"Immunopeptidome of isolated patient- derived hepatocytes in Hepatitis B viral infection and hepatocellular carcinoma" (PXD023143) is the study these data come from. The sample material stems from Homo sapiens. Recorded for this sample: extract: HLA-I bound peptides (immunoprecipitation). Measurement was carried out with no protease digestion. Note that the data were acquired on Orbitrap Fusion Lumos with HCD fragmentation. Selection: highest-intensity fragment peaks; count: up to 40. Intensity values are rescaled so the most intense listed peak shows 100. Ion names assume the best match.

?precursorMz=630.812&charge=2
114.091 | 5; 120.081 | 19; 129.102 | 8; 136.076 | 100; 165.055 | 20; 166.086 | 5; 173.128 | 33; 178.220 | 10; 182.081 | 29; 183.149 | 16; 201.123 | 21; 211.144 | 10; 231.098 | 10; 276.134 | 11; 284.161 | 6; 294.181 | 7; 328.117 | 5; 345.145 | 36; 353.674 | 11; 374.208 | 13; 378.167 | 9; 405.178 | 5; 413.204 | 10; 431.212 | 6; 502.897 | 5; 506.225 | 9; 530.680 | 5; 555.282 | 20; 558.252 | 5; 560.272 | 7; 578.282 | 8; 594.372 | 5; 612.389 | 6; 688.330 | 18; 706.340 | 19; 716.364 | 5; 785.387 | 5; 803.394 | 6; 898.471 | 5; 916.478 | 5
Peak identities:
120.081 imm F
136.076 imm Y
173.128 a2
182.081 y1
183.149 int(PL-CO)
201.123 b2
211.144 int(PL)
231.098 int(TE)
276.134 int(FQ)
284.161 b3-H2O
345.145 y2
374.208 int(PLY)
378.167 int(TEF)
405.178 int(EFQ)
413.204 b4-H2O
431.212 b4
506.225 int(TEFQ)
555.282 y4
560.272 b5-H2O
578.282 b5
688.330 b6-H2O
706.340 b6
785.387 b7-H2O
803.394 b7
898.471 b8-H2O
916.478 b8
Assignment: TVTEFQPLYY (99%)
Molecular formula: C61H85N11O18 | Monoisotopic mass: 1259.6074 Da | Intensity explained: 81% | Source protein: Phenylalanine-4-hydroxylase (PAH, P00439) | Protein positions: 378-387 | Organism: Homo sapiens | Order taken from the database: T1-V2, T3-E4